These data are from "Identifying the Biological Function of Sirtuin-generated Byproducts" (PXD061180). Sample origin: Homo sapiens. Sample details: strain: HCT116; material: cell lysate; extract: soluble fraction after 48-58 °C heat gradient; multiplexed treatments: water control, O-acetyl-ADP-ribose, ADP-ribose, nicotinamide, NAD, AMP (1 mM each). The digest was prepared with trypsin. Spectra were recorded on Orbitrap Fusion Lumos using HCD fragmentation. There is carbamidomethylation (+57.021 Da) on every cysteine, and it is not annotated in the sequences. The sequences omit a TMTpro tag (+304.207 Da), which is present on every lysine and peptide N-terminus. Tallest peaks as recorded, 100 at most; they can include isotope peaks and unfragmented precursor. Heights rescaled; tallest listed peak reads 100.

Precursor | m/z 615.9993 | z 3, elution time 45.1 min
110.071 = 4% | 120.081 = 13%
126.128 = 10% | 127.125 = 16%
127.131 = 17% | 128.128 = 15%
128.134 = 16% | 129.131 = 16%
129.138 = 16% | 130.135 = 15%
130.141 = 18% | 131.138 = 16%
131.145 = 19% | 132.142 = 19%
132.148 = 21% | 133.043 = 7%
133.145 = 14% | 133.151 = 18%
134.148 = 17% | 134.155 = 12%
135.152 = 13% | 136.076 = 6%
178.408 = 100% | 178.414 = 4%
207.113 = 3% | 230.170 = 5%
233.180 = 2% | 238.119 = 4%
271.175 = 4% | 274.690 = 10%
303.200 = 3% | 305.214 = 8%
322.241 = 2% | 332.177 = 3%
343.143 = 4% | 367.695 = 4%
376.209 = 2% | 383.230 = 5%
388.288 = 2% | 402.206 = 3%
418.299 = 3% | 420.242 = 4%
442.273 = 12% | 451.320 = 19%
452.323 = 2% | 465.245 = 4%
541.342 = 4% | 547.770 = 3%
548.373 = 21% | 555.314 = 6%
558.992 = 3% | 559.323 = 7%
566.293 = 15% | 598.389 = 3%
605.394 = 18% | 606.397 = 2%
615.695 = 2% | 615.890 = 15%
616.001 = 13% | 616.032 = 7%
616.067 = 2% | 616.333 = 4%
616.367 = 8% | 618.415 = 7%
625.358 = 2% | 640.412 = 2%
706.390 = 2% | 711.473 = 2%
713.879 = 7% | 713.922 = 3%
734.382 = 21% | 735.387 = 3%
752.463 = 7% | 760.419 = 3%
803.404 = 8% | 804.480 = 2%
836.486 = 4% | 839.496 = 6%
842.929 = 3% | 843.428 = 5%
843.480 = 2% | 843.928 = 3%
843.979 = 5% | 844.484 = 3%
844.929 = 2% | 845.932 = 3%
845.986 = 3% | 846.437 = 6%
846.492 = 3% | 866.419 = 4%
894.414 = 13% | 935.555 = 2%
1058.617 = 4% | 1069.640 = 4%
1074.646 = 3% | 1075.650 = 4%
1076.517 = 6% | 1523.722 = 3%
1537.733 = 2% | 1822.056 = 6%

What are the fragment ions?
imm(F) 120.08
tag reporter 126.13
tag reporter 127.13
tag reporter 127.13
tag reporter 128.13
tag reporter 128.13
tag reporter 129.13
tag reporter 129.14
tag reporter 130.14
tag reporter 130.14
tag reporter 131.14
tag reporter 131.15
tag reporter 132.14
tag reporter 132.15
imm(C(cam)) 133.04
tag reporter 133.15
tag reporter 133.15
tag reporter 134.15
tag reporter 134.16
tag reporter 135.15
y2++ 274.69
y3++ 303.20
intact tag 305.21
y1 451.32
y1 M+1 452.32
b1 465.25
y2 548.37
b2 566.29
y3 605.39
y3 M+1 606.40
precursor+++ 616.00
precursor+++ M+1 616.33
a4 706.39
b4 734.38
b4 M+1 735.39
y4 752.46
y5 839.50
a5 866.42
b5 894.41
y6-NH3 935.56
b7-H2O 1076.52

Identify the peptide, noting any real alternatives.
1. CTPACISFGPK (firm, 99%)

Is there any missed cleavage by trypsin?
The peptide contains none.

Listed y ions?
y1, y2, y3, y4 and y5.